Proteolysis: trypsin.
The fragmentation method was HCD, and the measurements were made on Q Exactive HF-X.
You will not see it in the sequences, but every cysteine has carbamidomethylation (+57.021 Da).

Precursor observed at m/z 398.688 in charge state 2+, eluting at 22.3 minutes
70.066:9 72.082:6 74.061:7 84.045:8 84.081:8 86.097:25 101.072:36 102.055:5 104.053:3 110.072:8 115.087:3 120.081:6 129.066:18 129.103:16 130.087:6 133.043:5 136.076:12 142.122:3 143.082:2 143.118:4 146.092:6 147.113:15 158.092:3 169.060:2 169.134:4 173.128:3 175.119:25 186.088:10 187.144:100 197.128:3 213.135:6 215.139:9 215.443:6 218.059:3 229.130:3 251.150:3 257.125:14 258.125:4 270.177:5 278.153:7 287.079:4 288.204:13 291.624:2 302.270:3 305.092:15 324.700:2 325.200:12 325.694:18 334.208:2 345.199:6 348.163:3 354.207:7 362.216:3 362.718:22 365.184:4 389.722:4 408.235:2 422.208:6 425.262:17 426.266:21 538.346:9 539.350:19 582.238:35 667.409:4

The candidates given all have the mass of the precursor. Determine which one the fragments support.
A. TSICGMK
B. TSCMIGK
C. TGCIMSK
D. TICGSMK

Option D. b and y ions that find a matching peak: 3 for A, 2 for B, 3 for C and 8 for D.

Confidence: almost certain, 99%
Peak identities: 147.113 y1; 278.153 y2; 365.184 y3; 422.208 y4; 582.238 y5; 291.624 y5²⁺; 348.163 y6²⁺; 215.139 b2; 129.103 y1-H2O; 130.087 y1-NH3; 197.128 b2-H2O; 74.061 a1; 187.144 a2; 287.079 int CGS-H2O; 305.092 int CGS; 84.081 Imm-K-NH3; 86.097 Imm-L/I; 104.053 Imm-M; 133.043 Imm-C(cam)